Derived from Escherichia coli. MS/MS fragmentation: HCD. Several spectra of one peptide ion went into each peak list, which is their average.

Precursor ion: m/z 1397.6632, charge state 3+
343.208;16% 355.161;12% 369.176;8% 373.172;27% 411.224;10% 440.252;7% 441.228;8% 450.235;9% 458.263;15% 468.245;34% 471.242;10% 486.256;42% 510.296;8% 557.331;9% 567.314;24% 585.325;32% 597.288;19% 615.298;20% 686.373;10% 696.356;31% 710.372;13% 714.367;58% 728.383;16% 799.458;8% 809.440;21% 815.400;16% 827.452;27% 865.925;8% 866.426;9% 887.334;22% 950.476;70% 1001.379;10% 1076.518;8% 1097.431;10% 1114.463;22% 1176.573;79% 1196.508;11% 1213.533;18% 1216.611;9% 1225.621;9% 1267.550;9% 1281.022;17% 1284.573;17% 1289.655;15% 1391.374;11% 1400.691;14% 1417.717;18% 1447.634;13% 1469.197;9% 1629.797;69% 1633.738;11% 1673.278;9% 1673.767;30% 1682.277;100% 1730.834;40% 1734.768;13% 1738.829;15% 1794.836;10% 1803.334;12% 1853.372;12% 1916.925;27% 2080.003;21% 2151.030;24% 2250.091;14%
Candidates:
  GSVELVEIPTNDETN[+0.9840]DNIVAYWTPDQLPEPGKEMNFK [0.40]
  GSVELVEIPTNDETNDN[+0.9840]IVAYWTPDQLPEPGKEMNFK [0.35]
  GSVELVEIPTN[+0.9840]DETNDNIVAYWTPDQLPEPGKEMNFK [0.15]
The site of the modification is ambiguous.
What each peak is, taking the likeliest candidate: {"y(10)": 1176.57, "y(8)": 950.48, "y(14)": 1629.80, "b(7)": 714.37, "b(5)": 486.26, "y(15)": 1730.83, "b(5)-H2O": 468.25, "b(6)": 585.33, "b(7)-H2O": 696.36, "y(29)-H2O++": 1673.77, "b(4)": 373.17, "b(8)": 827.45, "y(16)": 1916.93, "y(18)": 2151.03, "b(6)-H2O": 567.31, "b(8)-H2O": 809.44, "y(17)": 2080.00, "y(12)": 1417.72, "y(14)++": 815.40, "y(11)": 1289.66, "a(5)": 458.26, "y(19)": 2250.09, "y(12)-NH3": 1400.69, "y(32)++": 1853.37, "b(4)-H2O": 355.16, "a(7)": 686.37, "ELVE internal": 471.24, "y(31)-H2O++": 1794.84, "a(6)": 557.33, "y(15)++ iso1": 866.43, "y(25)++": 1469.20, "EIPT internal": 441.23, "y(15)++": 865.93, "a(8)": 799.46}